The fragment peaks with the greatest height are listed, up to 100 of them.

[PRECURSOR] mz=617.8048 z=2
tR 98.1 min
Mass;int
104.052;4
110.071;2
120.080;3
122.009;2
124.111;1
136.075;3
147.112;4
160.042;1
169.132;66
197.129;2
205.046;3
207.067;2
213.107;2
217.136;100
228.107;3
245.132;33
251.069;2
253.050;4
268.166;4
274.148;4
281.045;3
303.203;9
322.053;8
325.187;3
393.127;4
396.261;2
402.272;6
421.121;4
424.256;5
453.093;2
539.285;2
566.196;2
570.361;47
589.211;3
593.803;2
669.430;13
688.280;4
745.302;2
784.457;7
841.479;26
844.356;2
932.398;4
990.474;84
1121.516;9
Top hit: LMC[Methylthio]GDVPAVGVK
Match probability: 0.99
Next best: none
Theoretical neutral mass: 1233.5920 Da
Mass error: +2.5 ppm
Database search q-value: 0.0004
Protein match: Transthyretin-like family protein (HPBE_LOCUS4295, A0A183FDH4)
Protein's organism: Heligmosomoides polygyrus
Order not shown by the fragments: P7-A8, G10-V11
Peaks accounted for:
104.052 → M immonium
147.112 → y1
169.132 → internal-VP-CO
197.129 → internal-VP
217.136 → a2
245.132 → b2
253.050 → internal-MC[Methylthio]-CO
268.166 → internal-VPA
281.045 → internal-MC[Methylthio]
303.203 → y3
322.053 → internal-C[Methylthio]GD
325.187 → internal-PAVG
402.272 → y4
421.121 → internal-C[Methylthio]GDV
424.256 → internal-PAVGV
453.093 → internal-MC[Methylthio]GD
570.361 → y6
669.430 → y7
784.457 → y8
841.479 → y9
932.398 → b9
990.474 → y10
1121.516 → y11

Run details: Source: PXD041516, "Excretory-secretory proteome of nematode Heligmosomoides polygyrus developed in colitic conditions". Organism of origin: Heligmosomoides polygyrus bakeri. Recorded for this sample: material: excretory-secretory products; time: L4 stage (6 days post infection). Protein cleavage by trypsin. Spectra from LTQ Orbitrap Elite.